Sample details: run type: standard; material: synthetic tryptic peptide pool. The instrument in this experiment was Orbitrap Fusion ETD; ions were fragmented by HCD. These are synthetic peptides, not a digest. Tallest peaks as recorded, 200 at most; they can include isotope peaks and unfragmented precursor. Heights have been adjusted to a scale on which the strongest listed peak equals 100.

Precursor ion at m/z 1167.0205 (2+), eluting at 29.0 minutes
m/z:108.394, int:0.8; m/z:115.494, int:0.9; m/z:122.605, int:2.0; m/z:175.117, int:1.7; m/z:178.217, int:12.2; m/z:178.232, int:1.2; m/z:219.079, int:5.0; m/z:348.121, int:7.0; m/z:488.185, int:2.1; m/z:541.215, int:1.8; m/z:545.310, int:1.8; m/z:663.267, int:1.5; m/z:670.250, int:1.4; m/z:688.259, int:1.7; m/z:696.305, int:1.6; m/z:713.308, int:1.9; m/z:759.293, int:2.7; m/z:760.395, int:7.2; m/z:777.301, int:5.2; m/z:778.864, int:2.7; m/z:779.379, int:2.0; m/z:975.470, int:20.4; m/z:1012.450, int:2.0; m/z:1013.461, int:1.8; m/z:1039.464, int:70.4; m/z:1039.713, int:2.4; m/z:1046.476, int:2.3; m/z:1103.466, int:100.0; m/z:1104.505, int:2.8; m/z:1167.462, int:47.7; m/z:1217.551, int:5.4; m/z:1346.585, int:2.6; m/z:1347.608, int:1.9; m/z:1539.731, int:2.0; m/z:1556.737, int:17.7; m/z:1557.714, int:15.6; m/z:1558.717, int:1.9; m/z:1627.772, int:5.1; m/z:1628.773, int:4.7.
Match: M(ox)AEGTAEAPLENGGGGDSGAGALER (0.90)
Modified residues: oxidation on M1; Elemental formula: C92H149N29O40S; Precursor mass error: +1.2 ppm; Share of listed intensity explained: 22%; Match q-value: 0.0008; Order not shown by the fragments: M1-A2, G4-E7, P9-L10, N12-G13, G14-D17, S18-A20, G21-E24
Peaks accounted for: 175.117 -> y1, 545.310 -> y5, 760.395 -> y8, 1046.476 -> y12, 1217.551 -> y14, 1346.585 -> y15, 1556.737 -> y17, 778.864 -> y17^2+, 1627.772 -> y18, 219.079 -> b2, 348.121 -> b3, 777.301 -> b8, 1539.731 -> y17-17, 488.185 -> b5-18, 688.259 -> b7-18, 713.308 -> b8-64, 759.293 -> b8-18, 779.379 -> y17^2+ isotope, 1347.608 -> y15 isotope, 1628.773 -> y18 isotope